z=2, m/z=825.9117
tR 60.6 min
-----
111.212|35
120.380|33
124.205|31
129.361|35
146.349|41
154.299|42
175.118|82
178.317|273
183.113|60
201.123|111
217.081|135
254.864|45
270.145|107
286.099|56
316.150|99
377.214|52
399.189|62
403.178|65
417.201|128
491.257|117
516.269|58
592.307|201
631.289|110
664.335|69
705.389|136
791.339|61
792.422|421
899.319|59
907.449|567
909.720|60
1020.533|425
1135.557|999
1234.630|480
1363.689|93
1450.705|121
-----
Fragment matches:
- 175.118: y1
- 377.214: y3
- 491.257: y4
- 592.307: y5
- 705.389: y6
- 792.422: y7
- 907.449: y8
- 1020.533: y9
- 1135.557: y10
- 1234.630: y11
- 1363.689: y12
- 1450.705: y13
- 201.123: b2
- 417.201: b4
- 516.269: b5
- 631.289: b6
- 183.113: b2-H2O
- 270.145: b3-H2O
- 399.189: b4-H2O
- 217.081: int SE
- 316.150: int SEV
Leading candidate: LSSEVDLDSLTNTTR, probability 99%
Modified residues: none
Calculated monoisotopic mass: 1649.8108 Da
Explained intensity: 83%
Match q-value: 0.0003
Observed mass: 1649.809 Da
Order taken from the database: L1-S2

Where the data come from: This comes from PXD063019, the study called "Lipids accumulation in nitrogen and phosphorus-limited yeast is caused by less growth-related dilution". The study covers Yarrowia lipolytica and Rhodotorula toruloides. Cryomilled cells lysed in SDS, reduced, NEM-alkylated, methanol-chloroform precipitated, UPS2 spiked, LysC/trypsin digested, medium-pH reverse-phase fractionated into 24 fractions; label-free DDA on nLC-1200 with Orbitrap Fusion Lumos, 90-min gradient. Recorded for this sample: strain: IFO0880; material: cells; method: label-free data-dependent acquisition, Orbitrap Fusion Lumos. Protease for the digest: trypsin. Fragmentation used: HCD.